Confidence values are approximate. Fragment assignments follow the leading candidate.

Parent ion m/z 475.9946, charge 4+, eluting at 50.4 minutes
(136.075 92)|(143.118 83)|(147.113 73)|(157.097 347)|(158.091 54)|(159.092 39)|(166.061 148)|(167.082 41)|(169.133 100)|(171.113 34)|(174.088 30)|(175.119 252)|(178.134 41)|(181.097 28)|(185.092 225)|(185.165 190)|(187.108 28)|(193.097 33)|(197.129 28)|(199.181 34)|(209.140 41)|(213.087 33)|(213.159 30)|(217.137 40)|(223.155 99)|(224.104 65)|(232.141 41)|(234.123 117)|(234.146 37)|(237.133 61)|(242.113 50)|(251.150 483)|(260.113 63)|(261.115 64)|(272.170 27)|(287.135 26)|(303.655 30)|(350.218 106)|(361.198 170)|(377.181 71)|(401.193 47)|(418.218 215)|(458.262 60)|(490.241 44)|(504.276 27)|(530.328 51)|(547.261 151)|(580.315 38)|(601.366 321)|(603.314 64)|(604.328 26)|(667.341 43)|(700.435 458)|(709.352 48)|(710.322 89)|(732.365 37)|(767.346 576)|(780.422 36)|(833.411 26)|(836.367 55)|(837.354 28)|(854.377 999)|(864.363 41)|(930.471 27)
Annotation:
m/z 158.09: y1-NH3
m/z 159.09: imm(W)
m/z 175.12: y1
m/z 185.17: a2
m/z 213.16: b2
m/z 361.20: y2
m/z 490.24: y3
m/z 732.37: y5
m/z 833.41: y6
m/z 930.47: y7
Hits:
- LVDPM(ox)DRKPTEIEWR (very likely)
Modifications: oxidation on M5
Molecular formula: C83H133N23O26S
Precursor mass error: -1.0 ppm
Matched intensity: 12%
Bond coverage: 7 of 14
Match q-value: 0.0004
Taxon: Homo sapiens
Order not fixed by the main ion series: L1-V2, D3-K8, E11-I12

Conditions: Species in the dataset: Caenorhabditis elegans and Homo sapiens. Digestion: trypsin. Instrument = Q Exactive HF; fragmentation = HCD.